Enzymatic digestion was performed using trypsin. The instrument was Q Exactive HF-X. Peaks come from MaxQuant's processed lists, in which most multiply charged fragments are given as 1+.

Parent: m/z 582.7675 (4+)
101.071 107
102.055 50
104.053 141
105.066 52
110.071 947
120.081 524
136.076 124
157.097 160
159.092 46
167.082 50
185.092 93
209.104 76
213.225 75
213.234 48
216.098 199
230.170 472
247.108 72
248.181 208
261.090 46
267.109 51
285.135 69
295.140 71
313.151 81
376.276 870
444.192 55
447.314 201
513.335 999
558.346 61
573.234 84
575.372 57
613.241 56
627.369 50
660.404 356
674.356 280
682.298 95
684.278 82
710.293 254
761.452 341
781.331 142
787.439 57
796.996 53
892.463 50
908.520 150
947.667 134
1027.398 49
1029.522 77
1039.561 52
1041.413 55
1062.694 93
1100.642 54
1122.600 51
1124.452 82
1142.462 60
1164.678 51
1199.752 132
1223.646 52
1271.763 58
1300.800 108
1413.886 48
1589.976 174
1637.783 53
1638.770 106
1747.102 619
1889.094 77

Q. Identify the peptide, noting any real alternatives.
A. PSQMEHAMETM[+15.9949]MFTFHK[+229.1629] [probable] / PSQMEHAMETMM[+15.9949]FTFHK[+229.1629] [outside chance]
Too few site-determining ions to place the modification firmly.

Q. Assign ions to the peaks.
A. 376.276 y1 | 513.335 y2 | 660.404 y3 | 761.452 y4 | 908.520 y5 | 1039.561 y6 | 185.092 b2 | 313.151 b3 | 444.192 b4 | 573.234 b5 | 710.293 b6 | 781.331 b7 | 1041.413 b9 | 1142.462 b10 | 1122.600 y7-64 | 1223.646 y8-64 | 167.082 b2-18 | 295.140 b3-18 | 1124.452 b10-18 | 157.097 a2 | 682.298 a6 | 209.104 int HA | 216.098 int SQ | 261.090 int ME | 267.109 int EH | 285.135 int FH | 101.071 immonium Q | 102.055 immonium E | 104.053 immonium M | 110.071 immonium H | 120.081 immonium F | 230.170 intact tag

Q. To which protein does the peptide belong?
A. Protein S100-A10 (S100A10, P60903), residues 2 to 18.

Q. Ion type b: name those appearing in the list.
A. b2, b3, b4, b5, b6, b7, b9 and b10.

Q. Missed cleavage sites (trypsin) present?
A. No missed cleavages.